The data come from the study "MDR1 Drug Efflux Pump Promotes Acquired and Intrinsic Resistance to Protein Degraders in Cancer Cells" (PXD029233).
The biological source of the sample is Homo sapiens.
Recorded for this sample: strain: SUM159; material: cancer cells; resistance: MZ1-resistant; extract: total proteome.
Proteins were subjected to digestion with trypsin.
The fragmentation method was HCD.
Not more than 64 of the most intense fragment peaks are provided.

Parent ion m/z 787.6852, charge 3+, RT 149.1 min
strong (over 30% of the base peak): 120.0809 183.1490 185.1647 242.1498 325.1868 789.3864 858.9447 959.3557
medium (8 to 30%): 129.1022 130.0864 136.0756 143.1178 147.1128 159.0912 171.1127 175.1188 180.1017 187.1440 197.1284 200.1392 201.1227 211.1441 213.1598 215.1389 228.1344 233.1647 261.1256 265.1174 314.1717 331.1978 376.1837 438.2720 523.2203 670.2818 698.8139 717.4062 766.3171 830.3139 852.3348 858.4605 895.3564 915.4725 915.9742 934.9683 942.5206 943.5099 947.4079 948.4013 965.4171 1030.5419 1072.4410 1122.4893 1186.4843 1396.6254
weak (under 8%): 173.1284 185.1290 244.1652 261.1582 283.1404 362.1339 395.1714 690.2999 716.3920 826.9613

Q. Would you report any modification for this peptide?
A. Yes. Mods: oxidation on M2, carbamidomethylation on C15 and oxidation on M17.

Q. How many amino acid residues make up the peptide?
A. Residue count: 20.

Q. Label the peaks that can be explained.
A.
120.0809  imm. F
129.1022  y1-18
130.0864  y1-17
147.1128  y1
197.1284  b2-64
261.1256  b2
325.1868  PLN internal
376.1837  y3
438.2720  LPLN internal
523.2203  y4
670.2818  y5
690.2999  y11-17^2
698.8139  y11^2
766.3171  y6-64
830.3139  y6
852.3348  b8
895.3564  y7-64
947.4079  b9-18
948.4013  b9-17
959.3557  y7
965.4171  b9
1072.4410  y8
1122.4893  y9-64
1186.4843  y9
1396.6254  y11

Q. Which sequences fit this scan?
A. {"LM[Oxidation]SSNSTDLPLNIEC[Carbamidomethyl]FM[Oxidation]NDK": "confident"}

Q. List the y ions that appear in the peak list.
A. y1, y3, y4, y5, y6, y7, y8, y9 and y11.

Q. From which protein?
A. Heat shock protein 105 kDa (HSPH1, Q92598), residues 276 to 295.

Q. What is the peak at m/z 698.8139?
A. The peak at m/z 698.8139 is assigned to y11^2, which represents the last 11 residues (PLNIECFMNDK), charge 2+.